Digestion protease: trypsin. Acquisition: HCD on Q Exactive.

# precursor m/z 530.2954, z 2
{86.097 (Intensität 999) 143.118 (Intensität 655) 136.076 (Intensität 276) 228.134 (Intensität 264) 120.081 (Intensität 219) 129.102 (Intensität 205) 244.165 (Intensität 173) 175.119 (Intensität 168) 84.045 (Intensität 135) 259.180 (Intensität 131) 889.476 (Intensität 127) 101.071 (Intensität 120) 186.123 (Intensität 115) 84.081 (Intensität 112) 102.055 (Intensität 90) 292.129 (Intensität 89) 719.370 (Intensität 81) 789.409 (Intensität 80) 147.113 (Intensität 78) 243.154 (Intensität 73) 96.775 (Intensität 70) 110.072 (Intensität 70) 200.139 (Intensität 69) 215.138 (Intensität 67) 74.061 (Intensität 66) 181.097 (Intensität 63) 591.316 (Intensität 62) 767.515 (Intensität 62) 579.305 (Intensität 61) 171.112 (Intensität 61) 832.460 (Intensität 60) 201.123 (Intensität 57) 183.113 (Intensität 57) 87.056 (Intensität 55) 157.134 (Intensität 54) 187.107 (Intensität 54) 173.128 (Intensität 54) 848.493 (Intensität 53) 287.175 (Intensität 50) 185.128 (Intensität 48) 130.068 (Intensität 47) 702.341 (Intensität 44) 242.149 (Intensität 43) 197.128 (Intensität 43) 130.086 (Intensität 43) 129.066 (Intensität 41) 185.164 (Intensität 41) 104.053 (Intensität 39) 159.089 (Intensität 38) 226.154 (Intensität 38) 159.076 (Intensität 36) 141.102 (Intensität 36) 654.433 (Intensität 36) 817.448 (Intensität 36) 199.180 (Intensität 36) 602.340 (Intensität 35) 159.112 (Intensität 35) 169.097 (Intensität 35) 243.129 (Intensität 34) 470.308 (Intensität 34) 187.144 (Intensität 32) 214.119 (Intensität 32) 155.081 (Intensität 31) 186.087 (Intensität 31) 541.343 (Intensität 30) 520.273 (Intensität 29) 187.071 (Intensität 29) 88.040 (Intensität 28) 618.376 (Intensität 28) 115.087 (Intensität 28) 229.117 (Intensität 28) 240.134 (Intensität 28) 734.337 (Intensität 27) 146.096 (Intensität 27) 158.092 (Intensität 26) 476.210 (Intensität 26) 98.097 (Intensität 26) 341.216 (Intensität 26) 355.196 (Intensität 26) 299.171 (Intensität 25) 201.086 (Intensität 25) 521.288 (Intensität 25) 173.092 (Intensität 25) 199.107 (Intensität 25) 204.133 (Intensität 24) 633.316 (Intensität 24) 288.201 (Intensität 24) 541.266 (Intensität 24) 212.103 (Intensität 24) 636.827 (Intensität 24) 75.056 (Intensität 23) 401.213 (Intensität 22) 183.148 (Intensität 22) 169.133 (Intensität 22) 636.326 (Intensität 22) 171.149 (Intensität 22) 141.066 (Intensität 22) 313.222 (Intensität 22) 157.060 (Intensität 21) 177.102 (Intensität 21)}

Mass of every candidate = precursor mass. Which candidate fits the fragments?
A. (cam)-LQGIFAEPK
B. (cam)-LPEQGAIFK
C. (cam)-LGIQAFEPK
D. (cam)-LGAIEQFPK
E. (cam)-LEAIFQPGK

Choose C, (cam)-LGIQAFEPK. Matches among the b and y ions: 6 for A, 3 for B, 10 for C, 7 for D and 4 for E.

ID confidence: 85%
Ion assignments: 147.11: y1+; 244.17: y2+; 520.27: y4+; 591.32: y5+; 719.37: y6+; 832.46: y7+; 889.48: y8+; 171.11: b1+; 228.13: b2+; 341.22: b3+; 129.10: y1-H2O+; 130.09: y1-NH3+; 226.15: y2-H2O+; 355.20: y3-H2O+; 702.34: y6-NH3+; 143.12: a1+; 200.14: a2+; 313.22: a3+; 521.29: prec-H2O++; 242.15: internal-IQ; 299.17: internal-GIQ; 476.21: internal-QAFE; 84.05: imm. E-H2O; 84.08: imm. K-NH3; 86.10: imm. L/I; 101.07: imm. Q; 102.06: imm. E; 120.08: imm. F